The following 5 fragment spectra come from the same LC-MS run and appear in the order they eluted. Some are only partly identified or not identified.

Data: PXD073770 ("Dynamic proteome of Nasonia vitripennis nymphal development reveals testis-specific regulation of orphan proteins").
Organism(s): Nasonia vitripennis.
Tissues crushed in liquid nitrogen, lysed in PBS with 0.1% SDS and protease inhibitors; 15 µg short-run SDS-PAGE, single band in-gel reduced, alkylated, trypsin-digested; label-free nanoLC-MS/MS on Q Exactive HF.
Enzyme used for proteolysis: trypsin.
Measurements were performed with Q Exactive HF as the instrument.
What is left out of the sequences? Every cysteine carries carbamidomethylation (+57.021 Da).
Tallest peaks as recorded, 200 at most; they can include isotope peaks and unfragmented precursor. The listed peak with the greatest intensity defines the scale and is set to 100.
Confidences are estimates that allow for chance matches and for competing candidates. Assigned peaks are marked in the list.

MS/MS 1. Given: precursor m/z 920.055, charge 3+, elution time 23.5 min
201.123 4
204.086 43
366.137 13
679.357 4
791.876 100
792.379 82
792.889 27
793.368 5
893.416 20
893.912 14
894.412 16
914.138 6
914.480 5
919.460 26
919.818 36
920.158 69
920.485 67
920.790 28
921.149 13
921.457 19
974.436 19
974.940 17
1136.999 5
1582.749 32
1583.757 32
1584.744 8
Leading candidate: none found

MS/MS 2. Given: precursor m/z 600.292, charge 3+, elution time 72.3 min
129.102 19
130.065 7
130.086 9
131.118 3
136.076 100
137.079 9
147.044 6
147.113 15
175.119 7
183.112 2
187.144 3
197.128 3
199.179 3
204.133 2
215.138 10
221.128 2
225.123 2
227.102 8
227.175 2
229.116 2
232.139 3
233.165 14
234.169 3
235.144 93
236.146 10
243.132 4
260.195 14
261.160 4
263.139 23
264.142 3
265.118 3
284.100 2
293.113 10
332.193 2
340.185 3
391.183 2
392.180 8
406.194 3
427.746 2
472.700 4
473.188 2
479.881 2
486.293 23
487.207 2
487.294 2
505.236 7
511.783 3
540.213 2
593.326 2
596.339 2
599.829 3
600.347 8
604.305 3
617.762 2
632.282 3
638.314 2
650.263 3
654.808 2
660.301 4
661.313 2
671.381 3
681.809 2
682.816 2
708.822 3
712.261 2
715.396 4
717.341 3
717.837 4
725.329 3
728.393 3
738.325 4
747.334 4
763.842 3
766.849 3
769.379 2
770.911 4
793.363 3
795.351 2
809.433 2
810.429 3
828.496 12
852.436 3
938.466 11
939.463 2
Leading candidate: none found

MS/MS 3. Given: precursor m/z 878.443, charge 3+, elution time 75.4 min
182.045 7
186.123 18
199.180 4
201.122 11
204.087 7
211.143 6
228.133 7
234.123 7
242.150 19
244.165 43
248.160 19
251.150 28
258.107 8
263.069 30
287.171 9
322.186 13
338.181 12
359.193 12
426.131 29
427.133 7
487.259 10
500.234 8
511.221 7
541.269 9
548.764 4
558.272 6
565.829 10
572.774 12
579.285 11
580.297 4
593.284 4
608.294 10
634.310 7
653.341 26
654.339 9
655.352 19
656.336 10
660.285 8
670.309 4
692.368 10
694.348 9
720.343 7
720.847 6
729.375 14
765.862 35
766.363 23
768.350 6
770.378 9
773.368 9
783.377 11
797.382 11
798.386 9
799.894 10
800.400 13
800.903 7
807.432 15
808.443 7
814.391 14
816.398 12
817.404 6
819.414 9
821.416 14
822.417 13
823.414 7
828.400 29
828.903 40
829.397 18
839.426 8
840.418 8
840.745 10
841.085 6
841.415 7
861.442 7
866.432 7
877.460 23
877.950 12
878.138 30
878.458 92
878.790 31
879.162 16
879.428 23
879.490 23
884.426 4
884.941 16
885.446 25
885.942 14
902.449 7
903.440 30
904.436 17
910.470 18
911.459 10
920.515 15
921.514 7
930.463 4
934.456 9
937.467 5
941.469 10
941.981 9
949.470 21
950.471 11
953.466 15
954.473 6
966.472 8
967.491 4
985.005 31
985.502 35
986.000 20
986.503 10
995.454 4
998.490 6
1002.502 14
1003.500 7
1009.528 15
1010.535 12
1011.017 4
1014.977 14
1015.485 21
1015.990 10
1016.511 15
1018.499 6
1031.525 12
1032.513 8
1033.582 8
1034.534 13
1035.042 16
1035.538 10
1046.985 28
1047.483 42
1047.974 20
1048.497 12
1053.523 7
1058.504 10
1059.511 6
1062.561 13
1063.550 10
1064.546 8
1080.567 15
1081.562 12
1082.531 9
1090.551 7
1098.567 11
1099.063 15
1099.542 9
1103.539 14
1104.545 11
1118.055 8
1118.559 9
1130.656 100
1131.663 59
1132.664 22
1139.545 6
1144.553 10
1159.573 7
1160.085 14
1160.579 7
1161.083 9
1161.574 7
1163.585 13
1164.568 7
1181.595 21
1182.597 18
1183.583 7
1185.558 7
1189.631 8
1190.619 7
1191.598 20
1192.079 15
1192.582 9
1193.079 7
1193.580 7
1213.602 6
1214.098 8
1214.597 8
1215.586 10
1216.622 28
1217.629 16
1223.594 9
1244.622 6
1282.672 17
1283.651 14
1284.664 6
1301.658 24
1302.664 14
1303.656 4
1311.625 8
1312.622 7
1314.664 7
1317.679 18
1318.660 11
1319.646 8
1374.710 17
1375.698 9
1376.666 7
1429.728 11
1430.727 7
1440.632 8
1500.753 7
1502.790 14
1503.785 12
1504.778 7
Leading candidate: unknown
Some peaks fit a peptide that may have been co-isolated: AAIQAFREDTITGKPLLLNIEYR (3+, m/z 878.15): y2 338.18, y5 694.35, y6 807.43, y7 920.52, b9 1002.50, y9 1130.66, b12 1317.68, b13 1374.71, b14 1502.79

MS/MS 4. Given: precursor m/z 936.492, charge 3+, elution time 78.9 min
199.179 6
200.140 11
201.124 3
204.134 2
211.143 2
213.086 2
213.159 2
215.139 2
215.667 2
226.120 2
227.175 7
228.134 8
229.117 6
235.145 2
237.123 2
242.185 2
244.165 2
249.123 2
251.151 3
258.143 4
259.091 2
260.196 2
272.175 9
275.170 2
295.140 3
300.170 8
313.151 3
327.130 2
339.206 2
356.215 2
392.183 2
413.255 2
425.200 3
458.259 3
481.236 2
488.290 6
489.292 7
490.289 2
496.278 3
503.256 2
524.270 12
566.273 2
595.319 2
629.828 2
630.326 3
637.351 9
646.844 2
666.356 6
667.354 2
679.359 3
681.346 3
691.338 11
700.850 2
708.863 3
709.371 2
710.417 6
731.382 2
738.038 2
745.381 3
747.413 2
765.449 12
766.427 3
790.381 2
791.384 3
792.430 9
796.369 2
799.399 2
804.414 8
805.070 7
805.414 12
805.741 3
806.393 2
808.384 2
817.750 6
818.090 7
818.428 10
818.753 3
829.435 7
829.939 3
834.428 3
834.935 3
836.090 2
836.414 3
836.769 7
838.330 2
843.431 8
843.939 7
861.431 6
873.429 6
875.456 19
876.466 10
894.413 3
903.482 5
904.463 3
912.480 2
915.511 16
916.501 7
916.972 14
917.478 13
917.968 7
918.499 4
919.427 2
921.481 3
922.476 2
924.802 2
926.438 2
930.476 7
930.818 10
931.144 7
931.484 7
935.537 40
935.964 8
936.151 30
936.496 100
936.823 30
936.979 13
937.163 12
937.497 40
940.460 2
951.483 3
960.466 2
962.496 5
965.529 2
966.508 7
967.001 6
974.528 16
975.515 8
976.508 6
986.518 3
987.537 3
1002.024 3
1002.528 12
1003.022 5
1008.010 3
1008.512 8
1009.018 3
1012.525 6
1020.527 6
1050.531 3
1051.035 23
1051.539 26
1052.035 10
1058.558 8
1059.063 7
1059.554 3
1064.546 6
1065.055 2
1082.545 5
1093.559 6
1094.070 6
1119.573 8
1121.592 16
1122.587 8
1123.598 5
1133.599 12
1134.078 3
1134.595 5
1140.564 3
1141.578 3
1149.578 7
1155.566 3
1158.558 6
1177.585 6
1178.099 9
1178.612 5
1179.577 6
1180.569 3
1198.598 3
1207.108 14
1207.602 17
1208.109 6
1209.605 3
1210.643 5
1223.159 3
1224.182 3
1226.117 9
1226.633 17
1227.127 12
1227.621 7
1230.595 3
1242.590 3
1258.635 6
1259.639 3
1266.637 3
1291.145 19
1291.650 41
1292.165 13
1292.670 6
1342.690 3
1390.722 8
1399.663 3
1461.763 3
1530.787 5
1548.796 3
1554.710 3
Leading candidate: not identified

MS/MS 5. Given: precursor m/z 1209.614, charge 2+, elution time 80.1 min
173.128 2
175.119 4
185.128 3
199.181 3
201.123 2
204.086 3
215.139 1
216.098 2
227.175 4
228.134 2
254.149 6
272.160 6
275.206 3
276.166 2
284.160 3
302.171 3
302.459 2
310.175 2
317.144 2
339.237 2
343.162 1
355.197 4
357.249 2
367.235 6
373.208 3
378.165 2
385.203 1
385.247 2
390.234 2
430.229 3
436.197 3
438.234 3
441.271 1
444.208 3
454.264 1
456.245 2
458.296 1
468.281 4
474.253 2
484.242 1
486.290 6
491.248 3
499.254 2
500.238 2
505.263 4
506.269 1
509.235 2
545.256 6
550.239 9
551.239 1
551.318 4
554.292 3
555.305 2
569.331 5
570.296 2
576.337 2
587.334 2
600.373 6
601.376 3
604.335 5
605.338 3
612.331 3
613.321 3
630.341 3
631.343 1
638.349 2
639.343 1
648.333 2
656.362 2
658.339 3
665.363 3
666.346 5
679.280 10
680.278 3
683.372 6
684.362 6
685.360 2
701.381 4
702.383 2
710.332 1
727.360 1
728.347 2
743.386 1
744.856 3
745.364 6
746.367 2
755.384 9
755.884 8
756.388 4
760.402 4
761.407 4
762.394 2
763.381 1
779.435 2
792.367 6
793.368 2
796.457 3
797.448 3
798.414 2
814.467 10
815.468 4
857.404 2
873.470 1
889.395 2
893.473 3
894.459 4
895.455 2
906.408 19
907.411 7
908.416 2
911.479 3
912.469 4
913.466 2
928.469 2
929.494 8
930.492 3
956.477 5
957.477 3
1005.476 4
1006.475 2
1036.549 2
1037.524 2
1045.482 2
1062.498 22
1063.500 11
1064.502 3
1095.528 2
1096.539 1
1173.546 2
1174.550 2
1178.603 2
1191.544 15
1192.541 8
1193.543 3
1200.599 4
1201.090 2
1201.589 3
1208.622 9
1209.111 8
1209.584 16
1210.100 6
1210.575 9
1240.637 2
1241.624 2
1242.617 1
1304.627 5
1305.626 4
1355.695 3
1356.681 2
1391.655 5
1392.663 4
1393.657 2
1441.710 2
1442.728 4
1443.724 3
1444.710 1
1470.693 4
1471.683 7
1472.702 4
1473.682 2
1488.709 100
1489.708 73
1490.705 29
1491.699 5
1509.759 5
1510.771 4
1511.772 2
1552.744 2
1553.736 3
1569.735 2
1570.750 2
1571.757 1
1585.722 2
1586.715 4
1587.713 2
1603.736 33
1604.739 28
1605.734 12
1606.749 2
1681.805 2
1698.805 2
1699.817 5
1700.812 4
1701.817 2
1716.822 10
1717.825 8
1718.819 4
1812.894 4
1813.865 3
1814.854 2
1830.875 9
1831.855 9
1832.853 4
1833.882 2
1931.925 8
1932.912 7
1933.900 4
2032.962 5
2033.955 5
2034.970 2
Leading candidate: unassigned